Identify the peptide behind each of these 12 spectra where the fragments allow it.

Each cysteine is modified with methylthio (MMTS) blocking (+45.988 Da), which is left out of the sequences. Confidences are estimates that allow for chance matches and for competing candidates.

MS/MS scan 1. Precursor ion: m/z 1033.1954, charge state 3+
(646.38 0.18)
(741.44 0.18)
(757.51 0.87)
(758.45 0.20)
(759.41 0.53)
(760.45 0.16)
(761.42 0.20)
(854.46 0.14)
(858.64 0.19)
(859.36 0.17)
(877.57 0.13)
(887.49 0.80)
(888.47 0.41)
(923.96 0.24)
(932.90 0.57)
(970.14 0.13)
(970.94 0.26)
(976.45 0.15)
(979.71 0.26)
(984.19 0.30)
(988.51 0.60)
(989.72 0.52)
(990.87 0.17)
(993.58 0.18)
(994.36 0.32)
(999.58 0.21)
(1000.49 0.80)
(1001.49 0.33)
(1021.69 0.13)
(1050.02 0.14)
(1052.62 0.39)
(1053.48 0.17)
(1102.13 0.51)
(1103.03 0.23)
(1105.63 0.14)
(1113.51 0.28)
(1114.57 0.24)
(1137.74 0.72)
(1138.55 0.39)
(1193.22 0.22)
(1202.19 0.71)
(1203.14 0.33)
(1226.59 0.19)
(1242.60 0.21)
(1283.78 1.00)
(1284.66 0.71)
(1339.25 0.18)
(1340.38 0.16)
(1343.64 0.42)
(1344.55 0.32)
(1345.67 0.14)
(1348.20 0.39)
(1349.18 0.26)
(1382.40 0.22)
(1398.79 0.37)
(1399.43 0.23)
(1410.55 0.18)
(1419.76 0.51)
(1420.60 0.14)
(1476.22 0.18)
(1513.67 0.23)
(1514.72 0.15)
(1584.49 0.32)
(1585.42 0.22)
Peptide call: MGLTEYEAVKEMSDGITELIKIEQELK, 0.99
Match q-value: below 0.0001
Neutral mass: 3096.564 Da
Peak identities:
646.38 → y5
757.51 → y13++
759.41 → y6
760.45 → y6 M+1
858.64 → y15++
887.49 → y7
888.47 → y7 M+1
923.96 → y16++
932.90 → y24+++
976.45 → b9-H2O
988.51 → y17++
994.36 → b9
1000.49 → y8
1001.49 → y8 M+1
1052.62 → y18++
1102.13 → y19++
1113.51 → y9
1114.57 → y9 M+1
1137.74 → y20++
1193.22 → y21-H2O++
1202.19 → y21++
1226.59 → b22++
1242.60 → y10
1283.78 → y22++
1339.25 → y23-H2O++
1343.64 → y11
1344.55 → y11 M+1
1348.20 → y23++
1382.40 → b12
1398.79 → y24++
1410.55 → b25-H2O++
1419.76 → b25++
1476.22 → b26++
1513.67 → y13
1514.72 → y13 M+1
1584.49 → b14
1585.42 → b14 M+1

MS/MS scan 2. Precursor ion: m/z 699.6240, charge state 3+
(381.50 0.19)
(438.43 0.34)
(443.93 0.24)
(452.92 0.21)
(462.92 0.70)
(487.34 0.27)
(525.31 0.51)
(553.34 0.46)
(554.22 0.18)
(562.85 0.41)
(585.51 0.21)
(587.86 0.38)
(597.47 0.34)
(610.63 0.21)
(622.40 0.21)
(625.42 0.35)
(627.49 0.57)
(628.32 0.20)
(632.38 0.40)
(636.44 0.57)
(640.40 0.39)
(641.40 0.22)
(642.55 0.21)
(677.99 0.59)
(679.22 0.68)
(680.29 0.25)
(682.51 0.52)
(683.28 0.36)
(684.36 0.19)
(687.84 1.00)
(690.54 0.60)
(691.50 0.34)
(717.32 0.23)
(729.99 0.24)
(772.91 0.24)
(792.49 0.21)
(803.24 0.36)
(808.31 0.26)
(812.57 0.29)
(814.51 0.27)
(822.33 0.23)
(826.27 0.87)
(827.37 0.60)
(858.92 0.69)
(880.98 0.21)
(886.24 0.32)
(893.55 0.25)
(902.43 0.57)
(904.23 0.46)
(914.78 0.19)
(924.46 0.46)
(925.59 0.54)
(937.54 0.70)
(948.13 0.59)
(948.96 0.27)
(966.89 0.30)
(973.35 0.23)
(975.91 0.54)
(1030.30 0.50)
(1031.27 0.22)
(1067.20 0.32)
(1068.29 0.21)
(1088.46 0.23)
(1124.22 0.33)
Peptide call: HNEDGSYTYGFEGSDGSFK, 0.99
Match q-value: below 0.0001
Species: Bemisia tabaci
Neutral mass: 2095.850 Da
Peak identities:
381.50 → y3 or b3
438.43 → y4
452.92 → b8++
487.34 → y9++
553.34 → y5 or b5
562.85 → b10++
597.47 → y11++
622.40 → y6-H2O or b6-H2O
636.44 → b11++
640.40 → y6
772.91 → y14++ or b14++
803.24 → b7
826.27 → y8
827.37 → y8 M+1
858.92 → y16++ or b16++
893.55 → b17-H2O++
902.43 → b17++
904.23 → b8
966.89 → b18-H2O++
973.35 → y9
975.91 → b18++

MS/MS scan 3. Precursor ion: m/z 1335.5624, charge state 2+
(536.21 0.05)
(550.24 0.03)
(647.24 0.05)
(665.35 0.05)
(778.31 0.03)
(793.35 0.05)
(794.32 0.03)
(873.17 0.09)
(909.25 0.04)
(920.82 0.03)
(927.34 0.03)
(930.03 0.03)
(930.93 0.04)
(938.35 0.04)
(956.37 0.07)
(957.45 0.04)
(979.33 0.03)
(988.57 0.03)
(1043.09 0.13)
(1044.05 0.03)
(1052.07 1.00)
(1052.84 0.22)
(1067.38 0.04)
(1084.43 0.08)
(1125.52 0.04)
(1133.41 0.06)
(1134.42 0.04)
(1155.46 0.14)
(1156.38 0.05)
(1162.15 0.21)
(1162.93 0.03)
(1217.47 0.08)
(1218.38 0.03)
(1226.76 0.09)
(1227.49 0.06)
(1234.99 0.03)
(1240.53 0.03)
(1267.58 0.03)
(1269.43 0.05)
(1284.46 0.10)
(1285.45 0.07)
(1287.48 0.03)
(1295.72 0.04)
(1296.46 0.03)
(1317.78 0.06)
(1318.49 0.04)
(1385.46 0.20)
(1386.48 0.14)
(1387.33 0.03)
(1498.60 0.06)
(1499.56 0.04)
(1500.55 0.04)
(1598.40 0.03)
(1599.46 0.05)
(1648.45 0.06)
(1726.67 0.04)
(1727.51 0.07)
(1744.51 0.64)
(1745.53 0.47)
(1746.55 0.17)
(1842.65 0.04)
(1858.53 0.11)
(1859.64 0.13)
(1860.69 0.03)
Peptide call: SMEGYPFNPCLTEAQYKEMEEK, 0.99
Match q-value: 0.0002
Neutral mass: 2669.110 Da
Peak identities:
536.21 → y4
550.24 → b5-H2O
793.35 → y6
873.17 → y14++
909.25 → b8-NH3
938.35 → y7-H2O
956.37 → y7
957.45 → y7 M+1
1043.09 → y17-H2O++
1052.07 → y17++
1067.38 → y8-NH3
1084.43 → y8
1155.46 → y9
1156.38 → y9 M+1
1162.15 → y19++
1226.76 → y20++
1284.46 → y10
1285.45 → b11
1385.46 → y11
1386.48 → b12
1387.33 → b12 M+1
1498.60 → y12
1499.56 → y12 M+1
1726.67 → y14-H2O
1744.51 → y14
1745.53 → y14 M+1
1858.53 → y15

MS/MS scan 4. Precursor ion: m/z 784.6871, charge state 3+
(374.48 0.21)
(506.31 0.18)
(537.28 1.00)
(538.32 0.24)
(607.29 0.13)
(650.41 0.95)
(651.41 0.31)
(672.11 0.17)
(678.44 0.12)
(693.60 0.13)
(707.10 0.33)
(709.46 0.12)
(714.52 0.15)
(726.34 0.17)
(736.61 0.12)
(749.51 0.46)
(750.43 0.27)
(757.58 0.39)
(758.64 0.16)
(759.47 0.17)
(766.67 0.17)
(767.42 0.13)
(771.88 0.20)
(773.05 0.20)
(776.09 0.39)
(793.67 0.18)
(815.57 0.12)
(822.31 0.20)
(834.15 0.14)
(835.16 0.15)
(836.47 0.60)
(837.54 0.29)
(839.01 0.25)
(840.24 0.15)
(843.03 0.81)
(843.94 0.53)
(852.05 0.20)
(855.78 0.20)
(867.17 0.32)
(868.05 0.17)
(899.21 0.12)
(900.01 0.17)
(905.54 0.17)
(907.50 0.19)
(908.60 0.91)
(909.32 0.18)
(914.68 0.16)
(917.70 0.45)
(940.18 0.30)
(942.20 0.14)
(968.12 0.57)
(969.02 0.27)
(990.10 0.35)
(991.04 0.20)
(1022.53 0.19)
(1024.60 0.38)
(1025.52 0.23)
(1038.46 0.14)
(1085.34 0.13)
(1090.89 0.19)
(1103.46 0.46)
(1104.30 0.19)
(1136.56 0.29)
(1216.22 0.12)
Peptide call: CEDMSNLTYLNDASVLYNLK, 0.99
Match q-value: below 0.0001
Species: Bemisia tabaci
Neutral mass: 2351.039 Da
Peak identities:
537.28 → y4
538.32 → y4 M+1
650.41 → y5
651.41 → y5 M+1
707.10 → y12++
726.34 → b6
749.51 → y6
750.43 → y6 M+1
757.58 → y13++
822.31 → b7-NH3
836.47 → y7
837.54 → y7 M+1
843.03 → b15-H2O++
852.05 → b15++
907.50 → y8
908.60 → b16++
914.68 → y16++
940.18 → b8
990.10 → b17++
1022.53 → y9
1085.34 → b9-H2O
1103.46 → b9 or b19++
1136.56 → y10

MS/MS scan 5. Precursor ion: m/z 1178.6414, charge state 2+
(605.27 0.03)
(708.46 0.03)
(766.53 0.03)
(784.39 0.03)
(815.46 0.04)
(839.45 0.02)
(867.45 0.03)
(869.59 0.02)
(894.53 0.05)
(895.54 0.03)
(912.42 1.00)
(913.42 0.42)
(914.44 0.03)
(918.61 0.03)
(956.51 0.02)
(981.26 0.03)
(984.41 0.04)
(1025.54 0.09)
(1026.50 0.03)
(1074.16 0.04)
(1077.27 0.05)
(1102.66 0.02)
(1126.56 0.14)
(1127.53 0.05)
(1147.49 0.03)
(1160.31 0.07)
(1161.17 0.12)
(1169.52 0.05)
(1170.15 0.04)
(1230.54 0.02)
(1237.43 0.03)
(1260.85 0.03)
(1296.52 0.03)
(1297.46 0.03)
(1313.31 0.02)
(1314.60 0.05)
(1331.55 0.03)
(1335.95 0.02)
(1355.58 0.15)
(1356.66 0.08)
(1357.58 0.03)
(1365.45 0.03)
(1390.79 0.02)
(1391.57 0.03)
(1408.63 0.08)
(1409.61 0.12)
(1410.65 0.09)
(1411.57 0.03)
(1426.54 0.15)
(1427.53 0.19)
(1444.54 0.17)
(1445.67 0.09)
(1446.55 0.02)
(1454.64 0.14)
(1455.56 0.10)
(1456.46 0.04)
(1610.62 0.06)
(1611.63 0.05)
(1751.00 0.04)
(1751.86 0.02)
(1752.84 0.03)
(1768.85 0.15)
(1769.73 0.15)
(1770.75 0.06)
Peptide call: QGSTTIGTGVVTQTLPPLTDLEK, 0.90
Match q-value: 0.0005
Species: Bemisia tabaci
Neutral mass: 2355.268 Da
Peak identities:
605.27 → y5
815.46 → y7
912.42 → y8
913.42 → y8 M+1
984.41 → b11-NH3
1025.54 → y9
1026.50 → y9 M+1
1126.56 → y10
1127.53 → y10 M+1
1169.52 → p-H2O++
1230.54 → b13
1314.60 → b14-NH3
1331.55 → b14
1355.58 → y12
1356.66 → y12 M+1
1426.54 → b15-H2O
1427.53 → b15-NH3
1444.54 → b15
1445.67 → b15 M+1
1454.64 → y13
1455.56 → y13 M+1
1768.85 → y17
1769.73 → y17 M+1

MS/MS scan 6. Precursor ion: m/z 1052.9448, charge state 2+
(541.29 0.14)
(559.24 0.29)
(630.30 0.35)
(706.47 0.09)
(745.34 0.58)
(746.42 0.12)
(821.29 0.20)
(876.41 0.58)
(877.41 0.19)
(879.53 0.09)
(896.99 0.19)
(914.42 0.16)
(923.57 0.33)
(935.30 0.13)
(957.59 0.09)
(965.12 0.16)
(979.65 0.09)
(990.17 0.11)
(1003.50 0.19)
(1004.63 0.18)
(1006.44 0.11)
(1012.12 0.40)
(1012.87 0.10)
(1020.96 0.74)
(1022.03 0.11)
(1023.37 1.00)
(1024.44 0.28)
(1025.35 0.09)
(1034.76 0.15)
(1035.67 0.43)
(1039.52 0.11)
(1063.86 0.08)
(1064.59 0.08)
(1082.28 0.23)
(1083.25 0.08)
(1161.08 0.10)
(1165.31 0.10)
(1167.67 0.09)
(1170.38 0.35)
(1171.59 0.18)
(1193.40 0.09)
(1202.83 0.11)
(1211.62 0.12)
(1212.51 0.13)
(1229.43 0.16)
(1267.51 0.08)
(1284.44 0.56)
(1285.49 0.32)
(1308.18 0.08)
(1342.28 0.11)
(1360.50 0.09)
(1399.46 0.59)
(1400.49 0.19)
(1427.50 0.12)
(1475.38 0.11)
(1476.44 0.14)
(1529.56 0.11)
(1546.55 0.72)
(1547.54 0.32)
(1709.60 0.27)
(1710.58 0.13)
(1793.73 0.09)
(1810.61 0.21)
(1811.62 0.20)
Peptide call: M[Oxidation]M[Oxidation]TYFDNFFMDANNAIK, 0.99
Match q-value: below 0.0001
Neutral mass: 2103.875 Da
Peak identities:
541.29 → y5-H2O or b4-H2O
559.24 → y5
630.30 → y6
745.34 → y7
746.42 → y7 M+1
821.29 → b6
876.41 → y8
877.41 → y8 M+1
935.30 → b7
979.65 → y16++
1006.44 → y9-NH3
1023.37 → y9
1024.44 → y9 M+1
1082.28 → b8
1083.25 → b8 M+1
1170.38 → y10
1229.43 → b9
1267.51 → y11-NH3
1284.44 → y11
1285.49 → y11 M+1
1342.28 → b10-H2O
1360.50 → b10
1399.46 → y12
1400.49 → y12 M+1
1475.38 → b11
1529.56 → y13-NH3 or b12-NH3
1546.55 → y13
1547.54 → y13 M+1
1709.60 → y14
1710.58 → y14 M+1
1793.73 → y15-NH3
1810.61 → y15
1811.62 → y15 M+1

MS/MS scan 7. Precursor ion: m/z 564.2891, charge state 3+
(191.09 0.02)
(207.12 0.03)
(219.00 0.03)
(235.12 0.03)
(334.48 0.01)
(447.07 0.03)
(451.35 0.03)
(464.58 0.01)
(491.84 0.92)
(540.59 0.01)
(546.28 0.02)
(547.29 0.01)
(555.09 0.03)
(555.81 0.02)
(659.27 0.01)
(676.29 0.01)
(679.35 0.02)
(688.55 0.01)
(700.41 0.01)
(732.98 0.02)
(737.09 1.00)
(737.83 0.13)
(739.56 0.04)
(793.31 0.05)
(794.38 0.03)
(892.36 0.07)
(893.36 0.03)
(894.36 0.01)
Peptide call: SMPLSHEPFEIYLK, 0.60
Neutral mass: 1689.845 Da
Peak identities:
191.09 → a2
219.00 → b2
491.84 → y12+++
737.09 → y12++
793.31 → y13-H2O++

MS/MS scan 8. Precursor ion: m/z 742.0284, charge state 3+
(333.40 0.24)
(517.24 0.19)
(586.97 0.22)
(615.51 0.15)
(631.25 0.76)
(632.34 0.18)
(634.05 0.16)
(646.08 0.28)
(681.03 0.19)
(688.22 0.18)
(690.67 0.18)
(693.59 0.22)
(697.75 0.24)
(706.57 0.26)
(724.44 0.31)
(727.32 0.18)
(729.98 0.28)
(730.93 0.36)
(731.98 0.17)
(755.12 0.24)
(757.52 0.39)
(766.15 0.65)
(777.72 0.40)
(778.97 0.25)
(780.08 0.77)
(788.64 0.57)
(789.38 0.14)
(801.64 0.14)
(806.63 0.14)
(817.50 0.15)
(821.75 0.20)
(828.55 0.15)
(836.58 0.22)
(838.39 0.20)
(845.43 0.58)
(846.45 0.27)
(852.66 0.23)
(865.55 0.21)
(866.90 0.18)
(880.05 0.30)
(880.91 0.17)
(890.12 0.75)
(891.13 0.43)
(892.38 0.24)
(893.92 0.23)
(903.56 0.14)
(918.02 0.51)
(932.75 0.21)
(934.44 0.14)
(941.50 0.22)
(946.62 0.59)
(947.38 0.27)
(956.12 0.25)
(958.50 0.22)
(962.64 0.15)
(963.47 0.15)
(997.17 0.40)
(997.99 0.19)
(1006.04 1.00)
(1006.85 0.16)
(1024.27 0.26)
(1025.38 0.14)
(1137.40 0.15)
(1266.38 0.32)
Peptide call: NVESMNYADIELTINALGEK, 0.99
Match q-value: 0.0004
Species: Bemisia tabaci
Neutral mass: 2223.063 Da
Peak identities:
517.24 → y5
631.25 → y6
632.34 → y6 M+1
634.05 → b11++
727.32 → y7-NH3
838.39 → b7
845.43 → y8
846.45 → y8 M+1
890.12 → b16++
941.50 → y17++ or y9-NH3
946.62 → b17++
958.50 → y9
1006.04 → y18++
1024.27 → b9
1025.38 → b9 M+1
1137.40 → b10
1266.38 → b11

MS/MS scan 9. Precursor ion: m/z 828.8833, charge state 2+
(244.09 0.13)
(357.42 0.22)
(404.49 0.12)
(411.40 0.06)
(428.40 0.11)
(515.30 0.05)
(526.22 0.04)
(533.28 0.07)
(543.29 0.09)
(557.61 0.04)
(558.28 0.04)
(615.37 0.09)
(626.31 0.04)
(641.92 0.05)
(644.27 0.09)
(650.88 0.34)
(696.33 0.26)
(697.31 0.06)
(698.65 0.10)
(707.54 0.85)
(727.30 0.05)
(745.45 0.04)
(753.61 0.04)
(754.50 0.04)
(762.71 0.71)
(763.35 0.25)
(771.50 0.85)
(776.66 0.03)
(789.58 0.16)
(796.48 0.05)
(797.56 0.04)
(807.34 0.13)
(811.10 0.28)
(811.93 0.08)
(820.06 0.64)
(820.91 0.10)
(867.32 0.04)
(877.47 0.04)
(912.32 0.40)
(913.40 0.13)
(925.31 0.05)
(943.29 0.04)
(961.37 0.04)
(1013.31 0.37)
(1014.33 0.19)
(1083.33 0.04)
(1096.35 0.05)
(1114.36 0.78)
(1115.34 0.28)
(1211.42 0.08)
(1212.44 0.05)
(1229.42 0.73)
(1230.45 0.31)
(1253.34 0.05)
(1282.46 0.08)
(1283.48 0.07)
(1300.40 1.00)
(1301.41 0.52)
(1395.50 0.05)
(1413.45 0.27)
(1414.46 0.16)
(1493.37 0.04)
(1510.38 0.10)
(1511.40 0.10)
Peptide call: DQIADTTSEYEKEK, 0.99
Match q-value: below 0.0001
Species: Bemisia tabaci
Neutral mass: 1655.752 Da
Peak identities:
244.09 → b2
428.40 → b4
526.22 → b5-NH3
533.28 → y4
543.29 → b5
557.61 → y9++
615.37 → y10++
626.31 → b6-H2O
644.27 → b6
650.88 → y11++
696.33 → y5
697.31 → y5 M+1
707.54 → y12++
727.30 → b7-H2O
745.45 → b7
771.50 → y13++
807.34 → y6-H2O
820.06 → p-H2O++
912.32 → y7
913.40 → y7 M+1
943.29 → b9-H2O
961.37 → b9
1013.31 → y8
1014.33 → y8 M+1
1114.36 → y9
1115.34 → y9 M+1
1211.42 → y10-H2O
1229.42 → y10
1230.45 → y10 M+1
1253.34 → b11
1282.46 → y11-H2O
1300.40 → y11
1301.41 → y11 M+1
1395.50 → y12-H2O
1413.45 → y12
1414.46 → y12 M+1
1493.37 → b13-NH3
1510.38 → b13
1511.40 → b13 M+1

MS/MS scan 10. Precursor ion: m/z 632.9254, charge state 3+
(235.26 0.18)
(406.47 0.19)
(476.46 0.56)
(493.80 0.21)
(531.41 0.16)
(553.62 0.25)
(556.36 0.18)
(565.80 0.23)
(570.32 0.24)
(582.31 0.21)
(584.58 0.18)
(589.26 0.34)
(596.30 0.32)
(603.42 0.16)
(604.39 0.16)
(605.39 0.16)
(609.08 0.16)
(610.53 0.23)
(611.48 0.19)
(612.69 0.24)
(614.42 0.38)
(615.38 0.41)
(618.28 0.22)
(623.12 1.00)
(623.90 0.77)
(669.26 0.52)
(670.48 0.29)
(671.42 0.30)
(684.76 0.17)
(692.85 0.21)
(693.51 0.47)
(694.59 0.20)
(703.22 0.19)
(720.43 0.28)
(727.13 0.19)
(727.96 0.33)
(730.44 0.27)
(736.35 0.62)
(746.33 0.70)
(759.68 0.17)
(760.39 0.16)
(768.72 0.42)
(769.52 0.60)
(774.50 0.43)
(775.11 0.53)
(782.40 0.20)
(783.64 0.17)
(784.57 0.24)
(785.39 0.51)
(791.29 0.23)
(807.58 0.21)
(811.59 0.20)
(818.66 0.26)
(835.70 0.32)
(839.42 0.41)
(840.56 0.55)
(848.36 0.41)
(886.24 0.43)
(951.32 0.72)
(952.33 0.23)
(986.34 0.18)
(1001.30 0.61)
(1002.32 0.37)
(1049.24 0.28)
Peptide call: FM[Oxidation]ECLEAYGADQAMQK, 0.90
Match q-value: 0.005
Species: Bemisia tabaci
Neutral mass: 1895.754 Da
Peak identities:
553.62 → b9++
589.26 → b10++
605.39 → y5
703.22 → y6-NH3
720.43 → y6
746.33 → b13++
791.29 → y7
848.36 → y8
886.24 → b7
1049.24 → b8

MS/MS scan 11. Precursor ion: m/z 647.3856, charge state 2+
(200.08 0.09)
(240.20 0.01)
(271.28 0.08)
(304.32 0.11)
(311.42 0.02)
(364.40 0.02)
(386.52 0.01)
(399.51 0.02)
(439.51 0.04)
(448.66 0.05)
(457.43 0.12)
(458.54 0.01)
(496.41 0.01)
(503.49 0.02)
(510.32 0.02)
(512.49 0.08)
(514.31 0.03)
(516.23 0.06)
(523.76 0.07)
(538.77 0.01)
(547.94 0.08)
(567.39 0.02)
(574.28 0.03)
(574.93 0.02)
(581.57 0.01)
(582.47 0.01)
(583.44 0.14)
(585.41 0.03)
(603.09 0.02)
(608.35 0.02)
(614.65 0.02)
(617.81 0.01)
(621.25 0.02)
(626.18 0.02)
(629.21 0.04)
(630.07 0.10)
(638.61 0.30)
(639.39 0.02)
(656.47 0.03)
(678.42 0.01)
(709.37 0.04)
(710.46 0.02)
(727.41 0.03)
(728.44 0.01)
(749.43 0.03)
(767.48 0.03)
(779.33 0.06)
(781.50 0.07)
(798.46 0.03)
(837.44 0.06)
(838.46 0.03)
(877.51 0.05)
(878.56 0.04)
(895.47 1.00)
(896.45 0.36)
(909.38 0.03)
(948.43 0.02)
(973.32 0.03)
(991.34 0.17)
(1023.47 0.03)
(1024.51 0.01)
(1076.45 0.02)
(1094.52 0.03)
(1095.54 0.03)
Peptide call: AQAKPAAAKPAAAK, 0.99
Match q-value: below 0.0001
Species: Bemisia tabaci
Neutral mass: 1292.757 Da
Peak identities:
200.08 → b2
457.43 → y5
458.54 → y5 M+1
512.49 → y11++
547.94 → y12++
585.41 → y6
621.25 → b7-NH3
638.61 → p-H2O++
656.47 → y7
709.37 → b8
727.41 → y8
728.44 → y8 M+1
781.50 → y9-NH3
798.46 → y9
837.44 → b9
838.46 → b9 M+1
877.51 → y10-H2O
895.47 → y10
896.45 → y10 M+1

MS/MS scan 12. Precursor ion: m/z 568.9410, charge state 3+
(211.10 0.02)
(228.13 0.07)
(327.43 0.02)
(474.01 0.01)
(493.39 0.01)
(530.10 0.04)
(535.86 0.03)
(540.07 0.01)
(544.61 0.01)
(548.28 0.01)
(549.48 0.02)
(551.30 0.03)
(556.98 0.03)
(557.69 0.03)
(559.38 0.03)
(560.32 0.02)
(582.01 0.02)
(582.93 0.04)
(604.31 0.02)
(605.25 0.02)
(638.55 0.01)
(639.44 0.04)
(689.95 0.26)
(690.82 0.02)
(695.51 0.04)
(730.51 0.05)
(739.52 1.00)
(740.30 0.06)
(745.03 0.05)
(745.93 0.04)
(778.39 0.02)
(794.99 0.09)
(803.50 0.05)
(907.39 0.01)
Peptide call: VQVTLSTHDCGGLSNK, 0.90
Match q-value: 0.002
Species: Bemisia tabaci
Neutral mass: 1703.801 Da
Peak identities:
211.10 → b2-NH3
228.13 → b2
582.93 → y11++
639.44 → y12++
689.95 → y13++
730.51 → y14-H2O++
739.52 → y14++
803.50 → y15++

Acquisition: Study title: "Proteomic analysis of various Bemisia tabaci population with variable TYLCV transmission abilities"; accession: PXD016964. The biological source of the sample is Bemisia tabaci. Conditions of this sample: material: whole adult insects; medium: cotton seedlings. Digest: trypsin. Source instrument: LTQ Orbitrap Velos. Fragments were measured at unit resolution, so match them within 0.5 m/z.